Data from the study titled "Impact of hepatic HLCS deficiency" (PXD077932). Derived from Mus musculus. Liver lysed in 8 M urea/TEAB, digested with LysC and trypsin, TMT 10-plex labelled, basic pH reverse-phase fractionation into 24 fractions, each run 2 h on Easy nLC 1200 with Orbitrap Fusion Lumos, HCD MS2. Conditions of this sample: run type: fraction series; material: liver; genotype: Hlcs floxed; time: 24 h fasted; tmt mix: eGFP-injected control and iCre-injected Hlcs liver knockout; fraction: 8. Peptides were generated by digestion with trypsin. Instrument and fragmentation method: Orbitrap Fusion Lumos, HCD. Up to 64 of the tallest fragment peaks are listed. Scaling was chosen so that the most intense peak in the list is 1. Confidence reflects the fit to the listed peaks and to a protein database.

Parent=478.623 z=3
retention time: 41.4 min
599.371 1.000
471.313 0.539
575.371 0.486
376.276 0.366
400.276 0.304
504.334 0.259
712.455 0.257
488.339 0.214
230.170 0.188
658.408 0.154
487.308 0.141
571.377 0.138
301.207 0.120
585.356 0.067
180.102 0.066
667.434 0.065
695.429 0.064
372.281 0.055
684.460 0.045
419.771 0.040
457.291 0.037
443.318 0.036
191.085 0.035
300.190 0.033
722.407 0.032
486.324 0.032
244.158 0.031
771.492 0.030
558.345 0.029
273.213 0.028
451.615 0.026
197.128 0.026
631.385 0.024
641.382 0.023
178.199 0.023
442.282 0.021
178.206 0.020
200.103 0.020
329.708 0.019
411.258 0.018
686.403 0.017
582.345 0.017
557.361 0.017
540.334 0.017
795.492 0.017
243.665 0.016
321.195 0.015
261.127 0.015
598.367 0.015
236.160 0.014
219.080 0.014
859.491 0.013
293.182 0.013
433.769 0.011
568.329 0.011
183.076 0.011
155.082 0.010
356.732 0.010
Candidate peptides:
1. [+229.1629]-AVAQLM[+15.9949]AQK[+229.1629], secure, 99%
Formula: C57[13C]8H114N14[15N]2O17S; Calculated mass: 1432.8478 Da; Matched intensity: 84%; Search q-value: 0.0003; Source protein: 3-oxoacyl-[acyl-carrier-protein] reductase (Cbr4, Q91VT4); Taxon: Mus musculus; Observed mass: 1432.847 Da; Residues the ladder does not order: none
Fragment matches:
191.085	internal-M[+15.9949]A-CO
200.103	internal-AQ
219.080	internal-M[+15.9949]A
230.170	intact tag
244.158	y(2)-NH3++
261.127	internal-LM[+15.9949]
273.213	a(1)+
301.207	b(1)+
372.281	a(2)+
376.276	y(1)+
400.276	b(2)+
443.318	a(3)+
457.291	precursor-CH4SO+++
471.313	b(3)+
486.324	y(2)-H2O+
487.308	y(2)-NH3+
504.334	y(2)+
557.361	y(3)-H2O+
558.345	y(3)-NH3+
571.377	a(4)+
575.371	y(3)+
582.345	b(4)-NH3+
599.371	b(4)+
658.408	y(4)-CH4SO+
684.460	a(5)+
695.429	b(5)-NH3+
712.455	b(5)+
722.407	y(4)+
771.492	y(5)-CH4SO+
795.492	b(6)-CH4SO+
859.491	b(6)+